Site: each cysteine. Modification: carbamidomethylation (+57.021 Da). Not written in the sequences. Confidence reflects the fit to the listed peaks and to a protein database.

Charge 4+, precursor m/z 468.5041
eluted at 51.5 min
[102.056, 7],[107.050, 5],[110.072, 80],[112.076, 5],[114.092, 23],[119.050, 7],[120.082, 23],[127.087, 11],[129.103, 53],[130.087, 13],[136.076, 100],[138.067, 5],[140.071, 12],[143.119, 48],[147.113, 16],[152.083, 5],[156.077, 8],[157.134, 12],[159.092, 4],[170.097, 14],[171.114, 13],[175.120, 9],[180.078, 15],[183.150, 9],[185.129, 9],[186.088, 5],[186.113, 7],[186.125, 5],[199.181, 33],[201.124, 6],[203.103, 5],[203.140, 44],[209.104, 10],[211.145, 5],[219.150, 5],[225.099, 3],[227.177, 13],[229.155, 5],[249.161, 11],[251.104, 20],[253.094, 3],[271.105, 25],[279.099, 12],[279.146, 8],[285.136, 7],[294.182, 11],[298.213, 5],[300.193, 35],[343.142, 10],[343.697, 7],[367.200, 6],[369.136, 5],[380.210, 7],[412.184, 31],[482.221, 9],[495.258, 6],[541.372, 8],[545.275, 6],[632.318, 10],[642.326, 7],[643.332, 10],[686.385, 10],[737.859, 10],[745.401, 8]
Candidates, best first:
#1 LLAVDYINSHIHQGYK 98%
Mods: none | Chemical formula: C86H131N23O24 | Calculated mass: 1869.9737 Da | Share of listed intensity explained: 37% | Cleavages seen: 8 of 15 | Protein: Alpha-2-HS-glycoprotein (AHSG, A0A5F5Q0V8) | Precursor neutral mass: 1869.987 Da | Peptide ends: one end was not made by the enzyme | Order not fixed by the main ion series: D5-H10, G14-Y15
Explained peaks:
[102.056, 7] "unknown",[107.050, 5] "unknown",[110.072, 80] "H immonium",[112.076, 5] "unknown",[114.092, 23] "unknown",[119.050, 7] "unknown",[120.082, 23] "unknown",[127.087, 11] "unknown",[129.103, 53] "y1-H2O",[130.087, 13] "y1-NH3",[136.076, 100] "Y immonium",[138.067, 5] "unknown",[140.071, 12] "unknown",[143.119, 48] "unknown",[147.113, 16] "y1",[152.083, 5] "unknown",[156.077, 8] "unknown",[157.134, 12] "unknown",[159.092, 4] "unknown",[170.097, 14] "unknown",[171.114, 13] "unknown",[175.120, 9] "unknown",[180.078, 15] "unknown",[183.150, 9] "unknown",[185.129, 9] "unknown",[186.088, 5] "unknown",[186.113, 7] "unknown",[186.125, 5] "unknown",[199.181, 33] "a2",[201.124, 6] "unknown",[203.103, 5] "unknown",[203.140, 44] "unknown",[209.104, 10] "unknown",[211.145, 5] "unknown",[219.150, 5] "unknown",[225.099, 3] "unknown",[227.177, 13] "b2",[229.155, 5] "unknown",[249.161, 11] "unknown",[251.104, 20] "unknown",[253.094, 3] "unknown",[271.105, 25] "unknown",[279.099, 12] "unknown",[279.146, 8] "unknown",[285.136, 7] "unknown",[294.182, 11] "unknown",[298.213, 5] "b3",[300.193, 35] "unknown",[343.142, 10] "unknown",[343.697, 7] "unknown",[367.200, 6] "y3",[369.136, 5] "unknown",[380.210, 7] "unknown",[412.184, 31] "unknown",[482.221, 9] "unknown",[495.258, 6] "y4",[541.372, 8] "unknown",[545.275, 6] "unknown",[632.318, 10] "y5",[642.326, 7] "unknown",[643.332, 10] "unknown",[686.385, 10] "unknown",[737.859, 10] "y12++",[745.401, 8] "y6"

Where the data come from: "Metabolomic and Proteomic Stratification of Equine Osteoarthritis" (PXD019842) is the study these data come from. Sample from Equus caballus. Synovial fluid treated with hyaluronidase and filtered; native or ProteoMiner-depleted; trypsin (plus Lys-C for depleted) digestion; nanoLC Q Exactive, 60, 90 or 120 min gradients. Experimental condition: material: synovial fluid; extract: ProteoMiner depleted. Proteins were cut into peptides with trypsin. The experiment used Q Exactive as its mass spectrometer.